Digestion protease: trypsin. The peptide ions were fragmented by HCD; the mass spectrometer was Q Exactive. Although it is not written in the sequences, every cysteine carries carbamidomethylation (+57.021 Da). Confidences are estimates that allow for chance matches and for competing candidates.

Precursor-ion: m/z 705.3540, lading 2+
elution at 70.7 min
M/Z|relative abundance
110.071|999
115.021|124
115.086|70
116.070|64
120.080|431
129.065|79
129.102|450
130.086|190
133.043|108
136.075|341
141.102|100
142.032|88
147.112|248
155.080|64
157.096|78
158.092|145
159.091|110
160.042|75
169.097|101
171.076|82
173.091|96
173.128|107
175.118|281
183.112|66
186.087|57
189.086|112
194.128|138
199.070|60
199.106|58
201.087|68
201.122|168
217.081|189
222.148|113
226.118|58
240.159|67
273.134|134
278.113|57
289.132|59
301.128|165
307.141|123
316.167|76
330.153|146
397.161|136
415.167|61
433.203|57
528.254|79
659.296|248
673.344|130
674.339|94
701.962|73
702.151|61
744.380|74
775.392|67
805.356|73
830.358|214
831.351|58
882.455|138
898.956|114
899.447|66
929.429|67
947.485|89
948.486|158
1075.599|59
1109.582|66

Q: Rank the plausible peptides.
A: {"HYNIPAFFLCK": "confident, 99%"}

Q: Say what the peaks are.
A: 110.071 (immonium H) | 120.080 (immonium F) | 129.102 (y1-H2O) | 130.086 (y1-NH3) | 133.043 (immonium C(cam)) | 136.075 (immonium Y) | 147.112 (y1) | 273.134 (a2) | 289.132 (y2-H2O) | 301.128 (b2) | 307.141 (y2) | 397.161 (b3-H2O) | 415.167 (b3) | 528.254 (b4) | 882.455 (y7) | 1109.582 (y9)

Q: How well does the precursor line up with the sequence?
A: The computed m/z is 705.3554; the error is therefore -1.9 ppm.

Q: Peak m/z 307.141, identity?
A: It is y2 at m/z 307.141: the last 2 residues (CK), charge 1+.

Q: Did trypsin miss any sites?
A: No.

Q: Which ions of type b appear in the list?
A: b2, b3 and b4.